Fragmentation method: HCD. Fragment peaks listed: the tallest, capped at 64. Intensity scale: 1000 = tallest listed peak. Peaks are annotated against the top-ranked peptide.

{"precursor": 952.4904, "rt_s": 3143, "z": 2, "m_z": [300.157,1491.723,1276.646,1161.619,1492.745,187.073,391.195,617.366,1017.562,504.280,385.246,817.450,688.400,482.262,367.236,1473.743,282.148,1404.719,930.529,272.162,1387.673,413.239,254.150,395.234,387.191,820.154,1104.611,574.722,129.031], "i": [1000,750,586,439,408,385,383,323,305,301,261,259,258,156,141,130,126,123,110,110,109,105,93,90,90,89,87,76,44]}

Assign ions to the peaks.
391.20 -> y3; 504.28 -> y4; 617.37 -> y5; 688.40 -> y6; 817.45 -> y7; 930.53 -> y8; 1017.56 -> y9; 1161.62 -> y11; 1276.65 -> y12; 1404.72 -> y13; 1491.72 -> y14; 187.07 -> b2; 300.16 -> b3; 413.24 -> b4; 1387.67 -> y13-NH3; 282.15 -> b3-H2O; 395.23 -> b4-H2O; 482.26 -> b5-H2O; 272.16 -> a3; 385.25 -> a4

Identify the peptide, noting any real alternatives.
EGLISQDGSSLEALLRTD
Match confidence: very strong, 99%
Other candidates: none in contention

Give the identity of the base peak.
For m/z 300.157, the assignment is b3: the first 3 residues (EGL), charge 1+.

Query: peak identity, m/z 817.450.
What appears at m/z 817.450 is y7, namely the last 7 residues (EALLRTD), charge 1+.

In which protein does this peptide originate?
Zinc finger protein ubi-d4 (DPF2, Q92785), residues 109 to 126.

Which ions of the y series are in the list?
y3, y4, y5, y6, y7, y8, y9, y11, y12, y13 and y14.